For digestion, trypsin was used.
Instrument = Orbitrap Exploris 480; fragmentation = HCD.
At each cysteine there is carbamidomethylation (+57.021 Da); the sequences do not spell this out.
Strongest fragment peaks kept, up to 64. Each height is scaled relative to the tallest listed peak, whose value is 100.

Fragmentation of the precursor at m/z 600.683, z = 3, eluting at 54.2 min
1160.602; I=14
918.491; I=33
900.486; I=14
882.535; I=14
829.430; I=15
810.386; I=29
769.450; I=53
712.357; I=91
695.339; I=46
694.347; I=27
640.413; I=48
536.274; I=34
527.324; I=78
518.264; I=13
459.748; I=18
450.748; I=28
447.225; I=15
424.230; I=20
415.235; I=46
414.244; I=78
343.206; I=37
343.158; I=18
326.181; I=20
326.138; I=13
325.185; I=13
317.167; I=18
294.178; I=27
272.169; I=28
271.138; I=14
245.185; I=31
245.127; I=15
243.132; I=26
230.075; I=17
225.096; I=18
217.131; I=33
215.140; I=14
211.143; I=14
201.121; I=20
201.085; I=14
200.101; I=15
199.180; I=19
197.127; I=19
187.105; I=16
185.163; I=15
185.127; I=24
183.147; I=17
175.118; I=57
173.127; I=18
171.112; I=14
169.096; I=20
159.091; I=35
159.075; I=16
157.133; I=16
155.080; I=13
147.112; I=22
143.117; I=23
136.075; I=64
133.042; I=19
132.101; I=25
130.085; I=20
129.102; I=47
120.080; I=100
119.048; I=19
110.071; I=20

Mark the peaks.
y1 (175.118) | y3 (343.206) | y4 (414.244) | y5 (527.324) | y6 (640.413) | y7 (769.450) | y8 (882.535) | b2 (225.096) | b3 (326.138) | b5 (536.274) | b6²⁺ (317.167) | b8²⁺ (424.230) | b9 (918.491) | b9²⁺ (459.748) | b11 (1160.602) | y3-NH3 (326.181) | b5-H2O (518.264) | b8-H2O²⁺ (415.235) | b9-H2O (900.486) | b9-H2O²⁺ (450.748) | Imm-H (110.071)

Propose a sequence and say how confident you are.
  SHTPLPLTALELLAPAR	confident, 99%

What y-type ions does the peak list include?
y1, y3, y4, y5, y6, y7 and y8.

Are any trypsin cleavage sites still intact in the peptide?
Count: 0.

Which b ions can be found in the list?
b2, b3, b5, b6, b8, b9 and b11.